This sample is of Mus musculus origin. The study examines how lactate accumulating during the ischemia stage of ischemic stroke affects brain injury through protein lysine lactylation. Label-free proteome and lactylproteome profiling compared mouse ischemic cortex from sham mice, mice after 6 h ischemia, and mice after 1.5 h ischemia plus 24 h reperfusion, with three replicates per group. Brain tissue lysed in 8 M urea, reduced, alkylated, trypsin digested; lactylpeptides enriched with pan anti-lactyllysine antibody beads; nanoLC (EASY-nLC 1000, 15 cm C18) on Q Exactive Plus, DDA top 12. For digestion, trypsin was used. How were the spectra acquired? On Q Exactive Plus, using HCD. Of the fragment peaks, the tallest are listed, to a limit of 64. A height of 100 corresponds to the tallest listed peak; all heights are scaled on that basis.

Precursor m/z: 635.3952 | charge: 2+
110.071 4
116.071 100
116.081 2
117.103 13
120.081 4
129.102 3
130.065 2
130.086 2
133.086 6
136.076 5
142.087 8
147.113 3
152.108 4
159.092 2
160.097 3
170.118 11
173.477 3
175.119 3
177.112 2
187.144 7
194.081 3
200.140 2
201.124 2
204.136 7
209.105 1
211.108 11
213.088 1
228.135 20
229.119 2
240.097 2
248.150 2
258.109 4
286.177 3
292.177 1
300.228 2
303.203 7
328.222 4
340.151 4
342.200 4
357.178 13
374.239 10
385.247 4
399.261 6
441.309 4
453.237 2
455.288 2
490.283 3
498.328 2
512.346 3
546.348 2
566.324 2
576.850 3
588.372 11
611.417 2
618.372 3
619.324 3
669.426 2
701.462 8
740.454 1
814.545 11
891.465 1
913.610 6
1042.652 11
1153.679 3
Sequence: VQEVLLK[hydroxyisobutyryl]AVGK 0.90
Modified residues: hydroxyisobutyrylation on K7; Elemental formula: C58H104N14O17; Calculated monoisotopic mass: 1268.7704 Da; Mass error: +4.3 ppm; Cleavages seen: 9 of 10; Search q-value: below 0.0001; Protein match: Hypoxia up-regulated protein 1 (Hyou1, Q9JKR6); Protein positions: 392-402; Order not shown by the fragments: V1-Q2
Fragment assignments: 147.113: y1+ | 204.136: y2+ | 303.203: y3+ | 374.239: y4+ | 588.372: y5+ | 701.462: y6+ | 814.545: y7+ | 913.610: y8+ | 1042.652: y9+ | 228.135: b2+ | 357.178: b3+ | 129.102: y1-H2O+ | 130.086: y1-NH3+ | 286.177: y3-NH3+ | 399.261: y7-NH3++ | 1153.679: y10-NH3+ | 576.850: y10-H2O++ | 211.108: b2-NH3+ | 340.151: b3-NH3+ | 200.140: a2+ | 385.247: int(K[hydroxyisobutyryl]AV) | 441.309: int(LLK[hydroxyisobutyryl]) | 455.288: int(EVLL) | 498.328: int(LK[hydroxyisobutyryl]AV) | 512.346: int(LLK[hydroxyisobutyryl]A)